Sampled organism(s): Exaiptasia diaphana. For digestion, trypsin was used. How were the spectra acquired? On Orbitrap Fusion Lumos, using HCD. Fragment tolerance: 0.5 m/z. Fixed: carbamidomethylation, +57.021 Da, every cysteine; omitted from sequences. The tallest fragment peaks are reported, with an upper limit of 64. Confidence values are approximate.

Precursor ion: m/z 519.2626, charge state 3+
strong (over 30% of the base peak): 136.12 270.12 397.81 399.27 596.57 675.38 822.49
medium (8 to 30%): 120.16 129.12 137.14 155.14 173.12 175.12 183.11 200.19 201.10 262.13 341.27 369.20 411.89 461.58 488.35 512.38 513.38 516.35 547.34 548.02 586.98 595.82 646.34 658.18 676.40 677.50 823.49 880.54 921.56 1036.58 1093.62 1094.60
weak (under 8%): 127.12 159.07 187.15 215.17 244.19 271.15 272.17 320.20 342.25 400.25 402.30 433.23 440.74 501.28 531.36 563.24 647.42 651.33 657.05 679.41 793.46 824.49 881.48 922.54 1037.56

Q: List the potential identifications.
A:
* DKDGFISFDDLKR, 99%

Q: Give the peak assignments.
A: 175.12: y1; 531.36: y4; 646.34: y5; 793.46: y6; 880.54: y7; 440.74: y7^2; 657.05: y11^2; 244.19: b2; 563.24: b5; 461.58: b12^3; 488.35: y8-H2O^2; 341.27: b3-H2O; 399.27: y3-NH3 or b4-NH3; 120.16: imm F; 881.48: y7 M+1

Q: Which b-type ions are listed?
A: b2, b5 and b12.

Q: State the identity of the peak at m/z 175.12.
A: The signal at m/z 175.12 is annotated y1: the last residue (R), charge 1+.